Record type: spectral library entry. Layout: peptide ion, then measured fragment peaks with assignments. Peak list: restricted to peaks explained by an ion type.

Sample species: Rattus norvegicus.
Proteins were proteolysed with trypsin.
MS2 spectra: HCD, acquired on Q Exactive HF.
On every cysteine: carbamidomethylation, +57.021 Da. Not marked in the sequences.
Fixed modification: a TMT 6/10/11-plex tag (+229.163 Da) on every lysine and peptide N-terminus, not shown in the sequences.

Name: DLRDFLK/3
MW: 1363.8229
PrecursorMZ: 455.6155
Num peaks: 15
120.081 39 imm(F)
230.171 46 tag ion
307.694 7 b3++
345.198 78 b1
356.695 3 b4-NH3++
365.208 20 b4++
376.276 65 y1
458.286 6 b2
489.362 23 y2
510.825 100 y6++
636.434 15 y3
712.385 22 b4-NH3
733.442 4 y4-H2O
751.460 10 y4
859.451 7 b5-NH3
Match probability: 0.99

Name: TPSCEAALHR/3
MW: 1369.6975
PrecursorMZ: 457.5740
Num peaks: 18
102.056 20 imm(E)
110.072 56 imm(H)
112.088 18 imm(R-NH3)
133.043 17 imm(C(cam))
158.093 25 y1-NH3
175.119 100 y1
230.171 53 tag ion
312.178 13 y2
331.219 19 b1
400.278 17 a2
425.256 15 y3
496.300 27 y4
515.306 27 b3
550.319 11 y5-NH3
567.338 29 y5
675.340 11 b4
696.383 14 y6
804.365 9 b5
Match probability: 0.99

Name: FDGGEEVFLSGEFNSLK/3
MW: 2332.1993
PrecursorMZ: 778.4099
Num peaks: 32
102.055 11 imm(E)
120.081 100 imm(F)
201.125 5 internal-LS
230.171 31 tag ion
233.166 5 internal-FL-CO
261.161 4 internal-FL
262.120 6 internal-FN
274.104 11 internal-SGE
376.276 70 y1
483.773 7 y6++
489.360 30 y2
492.271 7 b2
558.386 4 y3-H2O
576.393 38 y3
606.314 7 b4
673.410 9 y4-NH3
690.436 44 y4
735.350 13 b5
820.490 6 y5-NH3
836.404 5 a6
837.512 28 y5
864.395 74 b6
963.463 81 b7
966.540 20 y6
1006.550 7 y7-NH3
1023.569 24 y7
1082.536 4 a8
1092.581 5 y8-H2O
1093.591 7 y8-NH3
1110.552 60 b8
1223.627 16 b9
1496.735 5 b12
Match probability: 0.99

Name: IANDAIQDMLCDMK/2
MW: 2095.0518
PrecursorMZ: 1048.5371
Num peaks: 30
230.170 81 tag ion
315.259 26 a1
343.254 49 b1
376.276 36 y1
414.293 25 b2
507.317 100 y2
528.334 13 b3
622.346 16 y3
643.362 93 b4
714.399 36 b5
782.375 21 y4
799.488 5 a6
827.484 33 b6
895.457 18 y5
955.543 14 b7
1026.497 42 y6
1039.534 10 p-H2O++
1040.029 35 p-NH3++
1070.566 46 b8
1141.525 17 y7
1201.608 13 b9
1251.560 6 y8-H2O
1269.586 24 y8
1314.702 7 b10
1453.709 29 y10
1474.720 5 b11
1589.759 27 b12
1682.765 6 y12
1720.804 4 b13
1753.827 17 y13
Match probability: 0.99